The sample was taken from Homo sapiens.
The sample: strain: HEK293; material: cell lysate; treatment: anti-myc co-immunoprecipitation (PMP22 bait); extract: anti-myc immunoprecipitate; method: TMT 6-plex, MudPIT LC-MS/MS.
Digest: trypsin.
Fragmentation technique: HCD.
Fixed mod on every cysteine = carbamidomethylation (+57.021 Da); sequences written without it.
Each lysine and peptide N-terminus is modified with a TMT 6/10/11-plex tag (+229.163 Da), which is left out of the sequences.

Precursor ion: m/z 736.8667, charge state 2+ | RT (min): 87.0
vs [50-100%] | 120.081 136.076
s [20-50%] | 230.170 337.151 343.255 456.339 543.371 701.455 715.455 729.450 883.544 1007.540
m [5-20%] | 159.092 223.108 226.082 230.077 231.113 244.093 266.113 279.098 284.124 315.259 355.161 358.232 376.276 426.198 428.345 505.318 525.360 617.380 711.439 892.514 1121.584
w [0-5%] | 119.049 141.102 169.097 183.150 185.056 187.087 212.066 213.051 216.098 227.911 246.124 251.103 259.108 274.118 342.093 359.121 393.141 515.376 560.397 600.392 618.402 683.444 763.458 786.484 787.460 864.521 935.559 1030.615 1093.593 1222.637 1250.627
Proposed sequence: LISWYDNEFG
Match confidence: almost certain, 99%
Also possible: none in contention
PTMs: only the fixed ones | Elemental formula: C67[13C]4H98N13[15N]O20 | Calculated monoisotopic mass: 1471.7186 Da | Error: +0.1 ppm | Share of listed intensity explained: 73% | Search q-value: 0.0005 | Protein match: Glyceraldehyde-3-phosphate dehydrogenase (GAPDH, P04406) | Protein positions: 310-319 | Observed mass: 1471.719 Da
Matched peaks:
223.108 y(2)+
343.255 b(1)+
456.339 b(2)+
543.371 b(3)+
729.450 b(4)+
892.514 b(5)+
1007.540 b(6)+
1121.584 b(7)+
1250.627 b(8)+
525.360 b(3)-H2O+
711.439 b(4)-H2O+
315.259 a(1)+
428.345 a(2)+
515.376 a(3)+
701.455 a(4)+
864.521 a(5)+
1093.593 a(7)+
1222.637 a(8)+
216.098 internal-NE-CO
226.082 internal-NE-H2O
230.077 internal-DN
244.093 internal-NE
246.124 internal-SW-CO
251.103 internal-YD-CO
274.118 internal-SW
279.098 internal-YD
359.121 internal-DNE
393.141 internal-YDN
120.081 imm(F)
136.076 imm(Y)
159.092 imm(W)
230.170 tag ion